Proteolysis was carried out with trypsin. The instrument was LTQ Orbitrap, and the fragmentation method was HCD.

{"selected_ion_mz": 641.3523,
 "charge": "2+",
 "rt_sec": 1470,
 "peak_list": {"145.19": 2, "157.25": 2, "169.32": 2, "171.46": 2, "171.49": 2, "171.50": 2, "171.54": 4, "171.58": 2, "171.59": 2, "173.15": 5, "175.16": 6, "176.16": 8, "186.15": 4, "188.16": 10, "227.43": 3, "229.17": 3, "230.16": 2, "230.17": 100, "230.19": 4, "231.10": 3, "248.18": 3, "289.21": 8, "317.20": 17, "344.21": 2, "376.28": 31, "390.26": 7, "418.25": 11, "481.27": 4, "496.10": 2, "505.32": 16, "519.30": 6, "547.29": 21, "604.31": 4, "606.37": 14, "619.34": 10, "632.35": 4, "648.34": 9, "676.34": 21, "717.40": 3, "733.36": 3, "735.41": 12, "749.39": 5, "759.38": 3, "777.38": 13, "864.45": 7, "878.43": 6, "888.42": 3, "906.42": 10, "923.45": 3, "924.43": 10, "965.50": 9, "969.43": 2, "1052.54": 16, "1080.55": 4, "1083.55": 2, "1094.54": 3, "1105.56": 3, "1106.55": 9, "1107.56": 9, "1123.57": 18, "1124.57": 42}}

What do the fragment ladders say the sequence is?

In neutral form, the 2+ precursor at m/z 641.3523 has a mass of 1280.690 Da.

y ions: C-terminus first, starting mass water plus a proton (19.018):
y1 376.28: +357.26 = K(+229.16)
y2 505.32: +129.04 = E
y3 606.37: +101.05 = T
y4 735.41: +129.04 = E
y5 864.45: +129.04 = E
y6 965.50: +101.05 = T
The gap from the last y ion to the whole peptide (MH+) is 316.20, which corresponds to S with the terminal +229.16

b series, read from the N-terminus, starting from a proton (1.007):
b1 317.20: +316.19 = S with the terminal +229.16
b2 418.25: +101.05 = T
b3 547.29: +129.04 = E
b4 676.34: +129.05 = E
b5 777.38: +101.04 = T
b6 906.42: +129.04 = E
Delta (MH+ - H2O - last b): 357.27 = K(+229.16)

This spectrum was matched to (tmt)-STEETEK(tmt), which has a computed mass of 1280.687 Da.

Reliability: very strong, 99%
Explained peaks: 230.17 = cleaved tag, 289.21 = a1, 317.20 = b1, 376.28 = y1, 390.26 = a2, 418.25 = b2, 505.32 = y2, 519.30 = a3, 547.29 = b3, 606.37 = y3, 632.35 = precursor-H2O 2+, 648.34 = a4, 676.34 = b4, 717.40 = y4-H2O, 735.41 = y4, 749.39 = a5, 759.38 = b5-H2O, 777.38 = b5, 864.45 = y5, 878.43 = a6, 888.42 = b6-H2O, 906.42 = b6, 965.50 = y6